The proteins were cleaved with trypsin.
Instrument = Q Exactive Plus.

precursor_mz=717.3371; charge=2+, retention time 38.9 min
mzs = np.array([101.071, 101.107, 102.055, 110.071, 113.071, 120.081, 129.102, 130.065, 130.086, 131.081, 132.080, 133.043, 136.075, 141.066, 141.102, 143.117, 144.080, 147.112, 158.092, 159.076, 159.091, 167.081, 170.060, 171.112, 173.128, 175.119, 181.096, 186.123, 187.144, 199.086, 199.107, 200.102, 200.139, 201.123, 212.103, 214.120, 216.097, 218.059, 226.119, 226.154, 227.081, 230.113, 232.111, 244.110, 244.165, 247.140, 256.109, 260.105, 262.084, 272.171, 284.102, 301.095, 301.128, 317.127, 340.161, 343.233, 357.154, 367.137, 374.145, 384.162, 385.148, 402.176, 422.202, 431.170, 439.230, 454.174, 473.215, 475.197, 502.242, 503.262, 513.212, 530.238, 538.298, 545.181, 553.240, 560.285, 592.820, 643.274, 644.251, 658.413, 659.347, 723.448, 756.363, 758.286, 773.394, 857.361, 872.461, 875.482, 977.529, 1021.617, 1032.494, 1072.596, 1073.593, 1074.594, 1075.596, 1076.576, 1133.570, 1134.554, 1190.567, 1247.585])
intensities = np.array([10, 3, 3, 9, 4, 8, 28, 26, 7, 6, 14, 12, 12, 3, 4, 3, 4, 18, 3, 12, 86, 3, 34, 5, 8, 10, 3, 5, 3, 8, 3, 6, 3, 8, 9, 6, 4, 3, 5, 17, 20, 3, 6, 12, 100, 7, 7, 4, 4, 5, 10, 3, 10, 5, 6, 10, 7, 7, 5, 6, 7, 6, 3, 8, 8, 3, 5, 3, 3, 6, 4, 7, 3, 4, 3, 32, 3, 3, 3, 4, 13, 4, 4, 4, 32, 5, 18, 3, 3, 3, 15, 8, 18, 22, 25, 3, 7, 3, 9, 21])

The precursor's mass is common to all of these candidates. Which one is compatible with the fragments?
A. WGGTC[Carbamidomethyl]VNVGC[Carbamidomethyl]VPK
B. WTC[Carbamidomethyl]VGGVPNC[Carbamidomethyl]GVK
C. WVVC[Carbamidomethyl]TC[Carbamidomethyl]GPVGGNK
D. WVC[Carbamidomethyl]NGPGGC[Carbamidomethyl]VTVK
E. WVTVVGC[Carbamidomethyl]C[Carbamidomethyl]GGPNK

The answer is A. Tally of matched b and y ions: 14 for A, 3 for B, 2 for C, 2 for D and 2 for E.

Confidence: 99%
Labelled peaks:
- 101.107: Imm-K
- 129.102: y1-H2O
- 130.086: y1-NH3
- 131.081: GT-CO internal
- 133.043: Imm-C(cam)
- 141.066: GT-H2O internal
- 147.112: y1
- 159.076: GT internal
- 159.091: Imm-W
- 186.123: VN-CO internal
- 214.120: VN internal
- 216.097: GGT internal
- 218.059: GC[Carbamidomethyl] internal
- 226.154: y2-H2O
- 232.111: C[Carbamidomethyl]V-CO internal
- 244.110: b2
- 244.165: y2
- 260.105: C[Carbamidomethyl]V internal
- 262.084: TC[Carbamidomethyl] internal
- 301.128: b3
- 317.127: VGC[Carbamidomethyl] internal
- 343.233: y3
- 384.162: b4-H2O
- 402.176: b4
- 431.170: NVGC[Carbamidomethyl] internal
- 473.215: C[Carbamidomethyl]VNV internal
- 475.197: TC[Carbamidomethyl]VN internal
- 503.262: y4
- 560.285: y5
- 659.347: y6
- 756.363: y7-NH3
- 758.286: b7-NH3
- 773.394: y7
- 857.361: b8-NH3
- 872.461: y8
- 1032.494: y9
- 1190.567: y11
- 1247.585: y12